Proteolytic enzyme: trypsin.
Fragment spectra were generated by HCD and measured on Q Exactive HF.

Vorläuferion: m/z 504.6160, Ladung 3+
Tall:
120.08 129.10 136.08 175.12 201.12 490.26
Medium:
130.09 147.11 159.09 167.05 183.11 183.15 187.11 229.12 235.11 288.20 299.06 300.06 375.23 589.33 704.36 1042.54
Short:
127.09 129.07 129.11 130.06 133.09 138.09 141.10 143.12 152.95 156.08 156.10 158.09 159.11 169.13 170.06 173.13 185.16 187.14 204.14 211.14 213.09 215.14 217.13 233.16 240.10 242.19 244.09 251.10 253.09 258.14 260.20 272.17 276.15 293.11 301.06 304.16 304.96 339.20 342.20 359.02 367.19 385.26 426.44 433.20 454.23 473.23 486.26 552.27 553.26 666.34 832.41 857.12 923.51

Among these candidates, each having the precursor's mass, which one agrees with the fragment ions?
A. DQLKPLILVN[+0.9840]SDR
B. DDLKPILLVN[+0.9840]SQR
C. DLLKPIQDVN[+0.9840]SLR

C - DLLKPIQDVN[+0.9840]SLR.

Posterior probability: 0.99
Fragment ions: 175.12 -> y1, 288.20 -> y2, 375.23 -> y3, 490.26 -> y4, 589.33 -> y5, 704.36 -> y6, 832.41 -> y7, 1042.54 -> y9, 229.12 -> b2, 342.20 -> b3, 923.51 -> b8, 158.09 -> y1-NH3, 473.23 -> y4-NH3, 201.12 -> a2, 183.15 -> internal PI-CO, 211.14 -> internal PI, 242.19 -> internal LK, 244.09 -> internal QD, 339.20 -> internal PIQ, 129.11 -> imm R